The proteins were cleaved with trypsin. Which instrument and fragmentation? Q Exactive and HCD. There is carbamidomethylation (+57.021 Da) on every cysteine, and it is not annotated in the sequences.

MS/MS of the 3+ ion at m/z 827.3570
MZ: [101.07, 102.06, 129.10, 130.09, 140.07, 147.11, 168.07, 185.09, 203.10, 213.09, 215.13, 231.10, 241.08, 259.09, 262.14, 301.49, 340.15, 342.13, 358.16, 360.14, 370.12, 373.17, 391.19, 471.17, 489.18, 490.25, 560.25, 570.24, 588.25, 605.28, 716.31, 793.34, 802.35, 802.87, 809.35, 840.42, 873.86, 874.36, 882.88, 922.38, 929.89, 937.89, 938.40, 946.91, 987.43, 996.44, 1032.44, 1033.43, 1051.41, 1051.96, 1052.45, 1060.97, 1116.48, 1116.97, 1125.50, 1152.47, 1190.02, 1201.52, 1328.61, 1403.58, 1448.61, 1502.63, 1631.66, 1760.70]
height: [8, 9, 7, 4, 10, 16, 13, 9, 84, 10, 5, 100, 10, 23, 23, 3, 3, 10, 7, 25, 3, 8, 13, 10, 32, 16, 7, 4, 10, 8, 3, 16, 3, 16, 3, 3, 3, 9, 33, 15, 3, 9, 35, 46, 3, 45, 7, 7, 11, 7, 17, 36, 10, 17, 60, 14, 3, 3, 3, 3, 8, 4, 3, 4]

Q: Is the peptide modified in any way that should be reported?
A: No modification to report.

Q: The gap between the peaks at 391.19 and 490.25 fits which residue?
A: Taking the difference yields 99.06, in agreement with valine (V), residue mass 99.07.

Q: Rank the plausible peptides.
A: TEEEVQCRPAQTEEGMDVEDK
Reliability: 99%
Other contenders: none in contention

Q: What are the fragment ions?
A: 101.07 immonium Q; 102.06 immonium E; 129.10 y1-18; 130.09 y1-17; 147.11 y1; 203.10 a2; 213.09 b2-18; 231.10 b2; 241.08 int. EE-18; 259.09 int. EE; 262.14 y2; 340.15 int. EEV-18; 342.13 b3-18; 358.16 int. EEV; 360.14 b3; 373.17 y3-18; 391.19 y3; 471.17 b4-18; 489.18 b4; 490.25 y4; 570.24 b5-18; 588.25 b5; 605.28 y5; 716.31 b6; 793.34 y7; 802.87 y14^2; 874.36 y15-17^2; 882.88 y15^2; 922.38 y8; 929.89 b16-17^2; 937.89 y16-18^2; 938.40 b16^2; 946.91 y16^2; 987.43 y17-18^2; 996.44 y17^2; 1032.44 b8; 1033.43 y9-18; 1051.41 y9; 1051.96 y18-18^2; 1052.45 y18-17^2; 1060.97 y18^2; 1116.48 y19-18^2; 1116.97 y19-17^2; 1125.50 y19^2; 1152.47 y10; 1190.02 y20^2; 1328.61 b11; 1448.61 y13